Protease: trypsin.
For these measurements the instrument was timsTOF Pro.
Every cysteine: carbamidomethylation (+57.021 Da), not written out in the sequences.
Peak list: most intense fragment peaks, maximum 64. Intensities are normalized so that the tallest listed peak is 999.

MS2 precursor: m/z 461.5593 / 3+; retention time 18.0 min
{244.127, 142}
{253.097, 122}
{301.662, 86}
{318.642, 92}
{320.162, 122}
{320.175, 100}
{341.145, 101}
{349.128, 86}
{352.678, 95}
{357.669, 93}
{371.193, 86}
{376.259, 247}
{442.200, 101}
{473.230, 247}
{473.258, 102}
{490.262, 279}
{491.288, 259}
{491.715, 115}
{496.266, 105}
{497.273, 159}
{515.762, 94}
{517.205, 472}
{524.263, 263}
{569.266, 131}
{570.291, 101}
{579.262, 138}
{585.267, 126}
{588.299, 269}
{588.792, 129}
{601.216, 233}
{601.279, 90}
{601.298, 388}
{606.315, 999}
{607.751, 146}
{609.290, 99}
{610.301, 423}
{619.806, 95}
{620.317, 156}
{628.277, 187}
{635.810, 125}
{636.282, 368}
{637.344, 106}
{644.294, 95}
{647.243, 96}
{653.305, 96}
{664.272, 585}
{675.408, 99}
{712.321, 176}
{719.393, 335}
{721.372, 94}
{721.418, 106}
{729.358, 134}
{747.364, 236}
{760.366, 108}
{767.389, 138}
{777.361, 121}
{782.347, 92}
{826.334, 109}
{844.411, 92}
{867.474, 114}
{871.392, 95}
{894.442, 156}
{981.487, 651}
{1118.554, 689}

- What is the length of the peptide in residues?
  A total of 11 residues.

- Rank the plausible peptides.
  YTHDFLDDKTK
Confidence in the match: 0.99

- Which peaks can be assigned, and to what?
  {"y3 +KTK": 376.26, "y4 +D": 491.29, "y5 +D": 606.32, "y6 +L": 719.39, "y8 +DF": 981.49, "y9 +H": 1118.55, "y10++ +T": 610.30, "b4": 517.21, "b5 +F": 664.27, "b6 +L": 777.36, "y5-H2O": 588.30, "y10-H2O++": 601.30, "a5": 636.28}